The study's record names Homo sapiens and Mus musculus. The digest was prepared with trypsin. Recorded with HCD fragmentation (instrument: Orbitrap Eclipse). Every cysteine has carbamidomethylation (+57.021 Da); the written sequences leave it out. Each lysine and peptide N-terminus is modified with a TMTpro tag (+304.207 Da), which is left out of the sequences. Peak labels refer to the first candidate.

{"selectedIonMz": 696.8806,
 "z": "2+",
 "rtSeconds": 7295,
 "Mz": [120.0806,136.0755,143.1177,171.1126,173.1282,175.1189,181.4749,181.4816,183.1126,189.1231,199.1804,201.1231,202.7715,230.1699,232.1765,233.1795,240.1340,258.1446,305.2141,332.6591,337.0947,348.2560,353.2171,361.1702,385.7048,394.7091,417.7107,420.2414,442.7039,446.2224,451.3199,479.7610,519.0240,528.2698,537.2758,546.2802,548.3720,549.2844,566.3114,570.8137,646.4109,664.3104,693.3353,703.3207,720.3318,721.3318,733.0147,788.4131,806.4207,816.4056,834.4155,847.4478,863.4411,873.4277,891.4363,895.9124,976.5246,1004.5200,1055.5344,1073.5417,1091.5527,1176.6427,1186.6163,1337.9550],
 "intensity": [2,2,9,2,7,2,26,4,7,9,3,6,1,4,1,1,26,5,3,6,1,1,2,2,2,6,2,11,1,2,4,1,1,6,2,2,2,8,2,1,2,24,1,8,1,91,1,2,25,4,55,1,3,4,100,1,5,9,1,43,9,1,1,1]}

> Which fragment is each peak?
y2 +IG 189.1231, b1 +D 420.2414, b2 +E 549.2844, b3 +D 664.3104, b4 +G 721.3318, b5 +L 834.4155, b6 +G 891.4363, b7 +I 1004.5200, b8 +S 1091.5527, y2-H2O 171.1126, b4-H2O 703.3207, b5-H2O 816.4056, b6-H2O 873.4277, b8-H2O 1073.5417, b9-H2O 1186.6163, a4 693.3353, a5 806.4207, a6 863.4411, a7 976.5246, internal IS-CO 173.1282, internal IS-H2O 183.1126, internal IS 201.1231, internal GIS-H2O 240.1340, internal GIS 258.1446, cleaved tag 305.2141

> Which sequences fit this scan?
#1 DEDGLGISIIG (0.99)

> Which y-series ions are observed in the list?
y2.

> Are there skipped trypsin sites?
Missed sites: 0.

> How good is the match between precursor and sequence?
We calculate m/z 696.8807, so the error is -0.2 ppm.

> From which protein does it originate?
Neurabin-1 (PPP1R9A, Q9ULJ8, Homo sapiens), residues 510 to 520; the same sequence is also encoded elsewhere (other genes: 1).